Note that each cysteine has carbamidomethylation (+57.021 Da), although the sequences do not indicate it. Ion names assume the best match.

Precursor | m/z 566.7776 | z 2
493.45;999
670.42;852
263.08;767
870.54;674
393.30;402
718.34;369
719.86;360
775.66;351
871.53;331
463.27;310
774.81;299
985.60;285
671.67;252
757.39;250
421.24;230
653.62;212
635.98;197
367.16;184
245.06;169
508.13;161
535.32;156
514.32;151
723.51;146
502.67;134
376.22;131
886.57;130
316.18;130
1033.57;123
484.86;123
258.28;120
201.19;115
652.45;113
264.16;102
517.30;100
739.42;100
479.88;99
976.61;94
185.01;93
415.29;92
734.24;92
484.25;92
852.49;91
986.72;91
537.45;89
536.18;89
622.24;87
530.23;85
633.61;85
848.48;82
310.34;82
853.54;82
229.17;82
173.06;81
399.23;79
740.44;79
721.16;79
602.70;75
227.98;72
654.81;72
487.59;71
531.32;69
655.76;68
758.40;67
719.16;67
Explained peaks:
ion	m/z
b10^2+	493.45
b7	670.42
y2	263.08
b9	870.54
b9 13C	871.53
y4	463.27
b10	985.60
b8	757.39
y3	376.22
y10	1033.57
b7-18	652.45
y10^2+	517.30
b8-18	739.42
y9	976.61
y7	734.24
b9-18	852.49
b10 13C	986.72
y8	848.48
b4	399.23
b8 13C	758.40
Matches:
#1 VGKNGDVSLDE (confidence 0.99)
Modified residues: none
Mass error: -0.1 ppm
Cleavages seen: 8 of 10
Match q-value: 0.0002
Source protein: Glutamate synthase [NADH] (glt1, Q9C102)
Protein positions: 1828-1838
Organism: Schizosaccharomyces pombe
Observed mass: 1131.541 Da
Stretches of unproven order: G5-V7

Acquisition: The material is from Schizosaccharomyces pombe OY26. Sample details: strain: oy26; material: whole cell lysate; extract: in-gel digest with GluC. Cleavage enzyme: Glu-C. How were the spectra acquired? On LTQ Orbitrap Elite, using CID. Low-resolution MS/MS; allow 0.5 m/z on fragment masses.